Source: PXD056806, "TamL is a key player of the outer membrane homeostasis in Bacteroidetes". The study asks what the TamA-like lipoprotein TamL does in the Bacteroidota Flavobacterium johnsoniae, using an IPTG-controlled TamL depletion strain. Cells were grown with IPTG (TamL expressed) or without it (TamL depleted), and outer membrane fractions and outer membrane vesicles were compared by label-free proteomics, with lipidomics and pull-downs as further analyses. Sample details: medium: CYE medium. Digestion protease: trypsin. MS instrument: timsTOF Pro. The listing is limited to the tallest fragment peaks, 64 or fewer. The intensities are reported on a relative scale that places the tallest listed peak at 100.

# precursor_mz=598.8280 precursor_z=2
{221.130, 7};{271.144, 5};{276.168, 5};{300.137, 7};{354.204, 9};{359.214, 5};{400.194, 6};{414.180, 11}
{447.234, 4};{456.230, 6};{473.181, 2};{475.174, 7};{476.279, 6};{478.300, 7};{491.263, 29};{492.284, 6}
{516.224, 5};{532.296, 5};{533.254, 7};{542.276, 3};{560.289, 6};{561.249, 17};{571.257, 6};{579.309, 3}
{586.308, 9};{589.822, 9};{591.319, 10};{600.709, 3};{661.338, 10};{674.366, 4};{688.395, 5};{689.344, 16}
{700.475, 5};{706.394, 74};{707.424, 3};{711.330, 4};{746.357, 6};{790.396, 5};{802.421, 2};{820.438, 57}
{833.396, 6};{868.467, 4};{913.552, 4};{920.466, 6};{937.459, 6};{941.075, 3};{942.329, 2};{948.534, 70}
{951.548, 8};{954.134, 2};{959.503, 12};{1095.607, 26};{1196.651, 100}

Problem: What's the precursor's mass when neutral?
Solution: Multiplying (m/z − 1.00728) by 2 gives a neutral mass of 1195.641 Da.

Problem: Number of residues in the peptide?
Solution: 10 amino acid residues.

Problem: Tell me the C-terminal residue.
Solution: K = lysine.

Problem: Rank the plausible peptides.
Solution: TFKNPMAFLK (prob. 99%)

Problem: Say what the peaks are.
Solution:
- y4, 478.300
- y6 +PM, 706.394
- y7 +N, 820.438
- y8 +K, 948.534
- y9 +F, 1095.607
- b4, 491.263
- b7 +PMA, 790.396
- b8 +F, 937.459
- b3-H2O, 359.214
- a2, 221.130
- p-H2O^2+, 589.822
- p, 1196.651
- PMA internal, 300.137
- NPMA internal, 414.180
- PMAFL internal, 560.289

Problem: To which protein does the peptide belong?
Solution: Lipoprotein (SAMN05444388_10516, A0A1M7BZZ2), residues 107 to 116.

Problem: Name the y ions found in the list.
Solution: y4, y6, y7, y8 and y9.

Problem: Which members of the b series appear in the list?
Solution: b4, b7 and b8.